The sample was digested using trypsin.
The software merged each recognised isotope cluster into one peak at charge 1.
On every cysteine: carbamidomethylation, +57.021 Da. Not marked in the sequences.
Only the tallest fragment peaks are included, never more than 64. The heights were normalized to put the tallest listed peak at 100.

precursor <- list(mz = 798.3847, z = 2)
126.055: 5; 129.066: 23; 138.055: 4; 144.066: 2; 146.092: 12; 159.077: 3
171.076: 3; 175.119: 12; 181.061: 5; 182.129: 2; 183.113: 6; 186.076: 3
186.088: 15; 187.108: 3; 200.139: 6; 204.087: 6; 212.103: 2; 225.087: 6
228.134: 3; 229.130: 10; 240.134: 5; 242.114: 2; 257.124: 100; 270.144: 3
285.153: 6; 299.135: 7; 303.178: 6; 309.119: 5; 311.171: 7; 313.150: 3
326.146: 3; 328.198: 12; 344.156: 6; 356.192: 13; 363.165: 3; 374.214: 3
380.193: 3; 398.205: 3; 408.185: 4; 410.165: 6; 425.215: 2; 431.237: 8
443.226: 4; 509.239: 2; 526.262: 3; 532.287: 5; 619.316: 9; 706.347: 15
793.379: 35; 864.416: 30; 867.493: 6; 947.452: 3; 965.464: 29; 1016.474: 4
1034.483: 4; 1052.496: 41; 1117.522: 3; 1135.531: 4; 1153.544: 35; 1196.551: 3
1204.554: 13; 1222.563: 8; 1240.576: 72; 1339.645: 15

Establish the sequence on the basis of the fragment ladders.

The precursor is at m/z 798.3847, its charge is 2+, and its neutral mass is 1594.755 Da.

y series (read from the C-terminus; start 19.018, water plus a proton):
y1 175.119: +156.101 = R
y ion 303.178: +128.059 = a gap (could be Q, or A + G, in either order)
y ion 374.214: +71.036 = A
y ion 431.237: +57.023 = G
y ion 532.287: +101.050 = T
y ion 619.316: +87.029 = S
y ion 706.347: +87.031 = S
y ion 793.379: +87.032 = S
y ion 864.416: +71.037 = A
y ion 965.464: +101.048 = T
y ion 1052.496: +87.032 = S
y ion 1153.544: +101.048 = T
y ion 1240.576: +87.032 = S
y ion 1339.645: +99.069 = V
From the last y ion to the intact peptide (MH+): 256.12 = tentatively Q + Q

From a start of one proton (1.007), the b ions read from the N-terminal end:
b ion 129.066: +128.059 = a gap (could be Q, or A + G, in either order)
b ion 257.124: +128.058 = Q
b ion 356.192: +99.068 = V
b ion 443.226: +87.034 = S
b ion 1222.563: +779.337 = unidentified residues

These steps get as far as <128.059>QVSTSTASSSTGA<128.059>R, leaving the gaps open.

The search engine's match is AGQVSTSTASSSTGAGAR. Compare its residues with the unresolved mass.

128.059 = AG (calculated 128.059)
128.059 = GA (calculated 128.059)
The whole peptide comes to 1594.755 Da, against 1594.755 measured.

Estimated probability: 99%
Marked peaks: 129.066 (b_2); 159.077 (internal AS); 175.119 (y_1); 186.088 (internal GQ); 187.108 (internal VS); 200.139 (internal QV-CO); 228.134 (internal QV); 229.130 (a_3); 257.124 (b_3); 285.153 (internal GQV); 303.178 (y_3); 328.198 (a_4); 356.192 (b_4); 374.214 (y_4); 425.215 (b_5-H2O); 431.237 (y_5); 443.226 (b_5); 526.262 (b_6-H2O); 532.287 (y_6); 619.316 (y_7); 706.347 (y_8); 793.379 (y_9); 864.416 (y_10); 947.452 (y_11-H2O); 965.464 (y_11); 1034.483 (y_12-H2O); 1052.496 (y_12); 1135.531 (y_13-H2O); 1153.544 (y_13); 1204.554 (b_14-H2O); 1222.563 (b_14); 1240.576 (y_14); 1339.645 (y_15)